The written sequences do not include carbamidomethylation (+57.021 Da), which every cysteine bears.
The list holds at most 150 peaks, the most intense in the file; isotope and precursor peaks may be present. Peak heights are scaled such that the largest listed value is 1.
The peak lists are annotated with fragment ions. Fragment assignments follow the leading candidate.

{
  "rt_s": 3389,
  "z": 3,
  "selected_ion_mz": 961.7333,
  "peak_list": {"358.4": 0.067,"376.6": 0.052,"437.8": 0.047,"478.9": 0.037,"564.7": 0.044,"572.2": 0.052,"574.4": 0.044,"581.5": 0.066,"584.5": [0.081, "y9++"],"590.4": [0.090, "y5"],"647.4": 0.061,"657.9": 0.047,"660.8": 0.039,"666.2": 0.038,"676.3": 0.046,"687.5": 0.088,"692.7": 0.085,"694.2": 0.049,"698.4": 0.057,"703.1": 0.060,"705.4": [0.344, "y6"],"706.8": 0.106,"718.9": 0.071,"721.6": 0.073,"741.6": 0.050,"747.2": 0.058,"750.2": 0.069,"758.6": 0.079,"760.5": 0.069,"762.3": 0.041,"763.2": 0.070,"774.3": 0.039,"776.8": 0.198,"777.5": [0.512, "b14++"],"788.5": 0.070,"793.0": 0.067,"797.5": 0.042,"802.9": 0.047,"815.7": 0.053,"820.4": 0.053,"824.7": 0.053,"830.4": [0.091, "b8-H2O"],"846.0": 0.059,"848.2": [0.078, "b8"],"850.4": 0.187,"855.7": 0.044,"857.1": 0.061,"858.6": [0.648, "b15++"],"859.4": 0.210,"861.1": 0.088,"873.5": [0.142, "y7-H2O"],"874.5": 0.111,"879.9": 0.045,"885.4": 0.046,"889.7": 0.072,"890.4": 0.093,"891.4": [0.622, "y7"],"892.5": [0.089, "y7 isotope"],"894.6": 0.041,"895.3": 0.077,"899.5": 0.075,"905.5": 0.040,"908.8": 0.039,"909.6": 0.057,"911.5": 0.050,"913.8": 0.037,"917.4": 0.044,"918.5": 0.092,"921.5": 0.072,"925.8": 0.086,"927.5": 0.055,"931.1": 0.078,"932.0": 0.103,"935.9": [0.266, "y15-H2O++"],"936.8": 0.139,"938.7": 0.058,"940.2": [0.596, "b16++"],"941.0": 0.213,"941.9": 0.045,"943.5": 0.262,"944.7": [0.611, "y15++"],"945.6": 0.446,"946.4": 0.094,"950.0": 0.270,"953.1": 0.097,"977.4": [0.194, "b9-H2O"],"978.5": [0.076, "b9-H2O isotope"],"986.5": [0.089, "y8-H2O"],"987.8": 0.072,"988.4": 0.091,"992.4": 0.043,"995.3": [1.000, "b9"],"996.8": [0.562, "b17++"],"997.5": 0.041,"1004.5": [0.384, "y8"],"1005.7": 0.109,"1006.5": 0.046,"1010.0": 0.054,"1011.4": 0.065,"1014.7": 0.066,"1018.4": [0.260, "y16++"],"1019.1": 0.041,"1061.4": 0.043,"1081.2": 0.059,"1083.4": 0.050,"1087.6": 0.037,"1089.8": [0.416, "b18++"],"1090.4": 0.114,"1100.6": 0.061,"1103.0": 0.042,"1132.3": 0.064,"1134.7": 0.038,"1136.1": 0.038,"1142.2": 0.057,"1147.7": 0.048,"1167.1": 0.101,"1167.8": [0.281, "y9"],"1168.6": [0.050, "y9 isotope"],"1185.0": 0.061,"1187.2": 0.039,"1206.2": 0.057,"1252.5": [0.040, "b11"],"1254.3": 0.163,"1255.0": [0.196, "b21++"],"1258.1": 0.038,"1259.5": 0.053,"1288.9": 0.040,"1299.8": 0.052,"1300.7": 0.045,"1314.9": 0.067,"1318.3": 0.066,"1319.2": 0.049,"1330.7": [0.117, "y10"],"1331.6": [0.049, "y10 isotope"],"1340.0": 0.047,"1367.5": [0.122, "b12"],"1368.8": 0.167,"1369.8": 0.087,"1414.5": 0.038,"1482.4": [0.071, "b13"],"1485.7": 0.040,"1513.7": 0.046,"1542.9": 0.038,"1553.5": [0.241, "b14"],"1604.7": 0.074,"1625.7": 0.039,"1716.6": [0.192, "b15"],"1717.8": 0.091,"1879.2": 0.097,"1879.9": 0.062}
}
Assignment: TPTSGCDEFPCDN(deam)AYYLWDDVQTK - very likely
Elemental formula: C125H175N29O46S2; Precursor mass error: +3.2 ppm; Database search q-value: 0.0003; Source protein: DNase1 protein (BN1708_009631, A0A0G4KJ10); Location: 120-143; Protein's organism: Verticillium longisporum; Residues whose order the peaks leave open: T1-E8, P10-C11, D20-V21, Q22-K24

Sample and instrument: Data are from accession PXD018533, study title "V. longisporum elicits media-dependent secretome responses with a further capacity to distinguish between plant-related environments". The sample comes from Verticillium longisporum. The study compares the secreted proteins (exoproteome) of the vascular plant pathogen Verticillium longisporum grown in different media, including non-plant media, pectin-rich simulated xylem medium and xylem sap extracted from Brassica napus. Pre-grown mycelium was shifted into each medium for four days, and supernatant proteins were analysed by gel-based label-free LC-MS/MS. Sample details: strain: Vl43; material: culture supernatant (exoproteome); medium: simulated xylem medium; time: 4 days in test medium after 4 days pre-culture. Cleaved with trypsin. MS/MS on LTQ Orbitrap Velos, fragmentation by CID. Low-resolution MS/MS; allow 0.5 m/z on fragment masses.